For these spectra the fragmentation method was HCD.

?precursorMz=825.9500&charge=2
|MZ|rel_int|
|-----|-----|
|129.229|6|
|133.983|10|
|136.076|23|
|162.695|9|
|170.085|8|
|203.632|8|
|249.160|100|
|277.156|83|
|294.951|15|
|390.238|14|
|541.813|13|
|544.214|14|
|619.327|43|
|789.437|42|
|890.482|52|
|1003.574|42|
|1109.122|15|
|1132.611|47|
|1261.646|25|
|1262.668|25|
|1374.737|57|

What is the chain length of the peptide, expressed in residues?
14 residues in total.

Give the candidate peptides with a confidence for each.
IYLEELTAVELTEK, almost certain

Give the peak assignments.
- 619.327: y5
- 789.437: y7
- 890.482: y8
- 1003.574: y9
- 1132.611: y10
- 1261.646: y11
- 1374.737: y12
- 277.156: b2
- 390.238: b3
- 249.160: a2
- 136.076: Imm-Y

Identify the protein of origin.
Alpha-globin transcription factor CP2 (TFCP2, Q12800), residues 430 to 443.

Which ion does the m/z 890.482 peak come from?
The peak at m/z 890.482 is y8: the last 8 residues (TAVELTEK), charge 1+.